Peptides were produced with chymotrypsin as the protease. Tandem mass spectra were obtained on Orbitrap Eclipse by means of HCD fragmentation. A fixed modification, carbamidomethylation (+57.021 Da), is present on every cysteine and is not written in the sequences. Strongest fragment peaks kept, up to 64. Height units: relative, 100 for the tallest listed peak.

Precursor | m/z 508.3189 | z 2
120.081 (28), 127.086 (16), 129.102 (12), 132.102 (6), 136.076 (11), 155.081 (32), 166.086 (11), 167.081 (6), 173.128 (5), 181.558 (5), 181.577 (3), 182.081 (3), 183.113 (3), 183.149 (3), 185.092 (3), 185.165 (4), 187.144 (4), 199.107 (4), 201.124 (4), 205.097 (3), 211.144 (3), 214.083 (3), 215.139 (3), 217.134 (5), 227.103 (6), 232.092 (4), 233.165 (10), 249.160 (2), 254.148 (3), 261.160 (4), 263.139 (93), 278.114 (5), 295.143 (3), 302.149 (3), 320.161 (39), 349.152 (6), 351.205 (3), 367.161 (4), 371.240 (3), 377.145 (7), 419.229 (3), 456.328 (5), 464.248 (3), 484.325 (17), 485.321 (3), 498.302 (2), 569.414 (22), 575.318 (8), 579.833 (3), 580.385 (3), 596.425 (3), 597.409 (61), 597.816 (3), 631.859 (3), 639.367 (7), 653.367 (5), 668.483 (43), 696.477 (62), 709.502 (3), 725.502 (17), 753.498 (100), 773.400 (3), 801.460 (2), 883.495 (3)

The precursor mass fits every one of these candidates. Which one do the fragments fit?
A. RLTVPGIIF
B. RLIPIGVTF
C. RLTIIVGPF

Candidate C, RLTIIVGPF. The b and y ion matches total 2 for A, 1 for B and 9 for C.

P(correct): 99%
Assignments: 120.081 immonium F; 127.086 internal GP-CO; 155.081 internal GP; 166.086 y1; 187.144 internal LT-CO; 215.139 internal LT; 254.148 internal VGP; 263.139 y2; 302.149 y3-H2O; 320.161 y3; 371.240 b3; 419.229 y4; 456.328 a4; 484.325 b4; 569.414 a5; 580.385 b5-NH3; 597.409 b5; 668.483 a6; 696.477 b6; 725.502 a7; 753.498 b7